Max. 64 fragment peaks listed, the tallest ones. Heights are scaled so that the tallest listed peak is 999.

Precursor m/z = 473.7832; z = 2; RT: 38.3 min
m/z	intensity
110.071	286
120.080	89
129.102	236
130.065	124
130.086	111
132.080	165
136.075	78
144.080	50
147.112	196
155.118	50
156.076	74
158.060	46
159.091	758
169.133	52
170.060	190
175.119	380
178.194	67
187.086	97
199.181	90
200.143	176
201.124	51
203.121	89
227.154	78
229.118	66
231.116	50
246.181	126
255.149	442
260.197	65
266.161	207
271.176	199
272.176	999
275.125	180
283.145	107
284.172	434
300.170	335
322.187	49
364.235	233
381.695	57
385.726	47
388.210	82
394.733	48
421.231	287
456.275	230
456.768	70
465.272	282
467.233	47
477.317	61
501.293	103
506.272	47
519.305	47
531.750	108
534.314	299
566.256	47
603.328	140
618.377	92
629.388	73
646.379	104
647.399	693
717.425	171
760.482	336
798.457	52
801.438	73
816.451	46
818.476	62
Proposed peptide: WLILHHK
Confidence: 99%
PTMs: none | Formula: C47H71N13O8 | Calculated monoisotopic mass: 945.5549 Da | Error: -3.2 ppm | Explained intensity: 57% | Bond coverage: 6 of 6 | Protein match: Cytochrome b5 (CYB5A, P00167) | Peptide ends: one end was not made by the enzyme | Order not shown by the fragments: none
Labelled peaks: 110.071 is H immonium; 129.102 is y1-18; 130.086 is y1-17; 147.112 is y1; 159.091 is W immonium; 266.161 is y2-18; 272.176 is a2; 275.125 is int. HH; 284.172 is y2; 300.170 is b2; 364.235 is int. ILH; 388.210 is int. LHH; 421.231 is y3; 465.272 is precursor-17(2+); 477.317 is int. LILH; 501.293 is int. ILHH; 534.314 is y4; 647.399 is y5; 760.482 is y6

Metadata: Sample: Homo sapiens. Label-free quantitative proteomics of organelle (mitochondria)-enriched fractions of retinal pigment epithelium from human donor eyes, comparing donors without AMD (Minnesota Grading System stage 1) with donors with early AMD (stage 2). The aim is to find dysregulation of the RPE mitochondrial proteome during the transition from healthy aging to early AMD. Sample details: material: retinal pigment epithelium, organelle-enriched fraction; clinical group: early AMD (Minnesota Grading System stage 2). The peptides come from proteins digested with trypsin. Recorded on Orbitrap Fusion Lumos.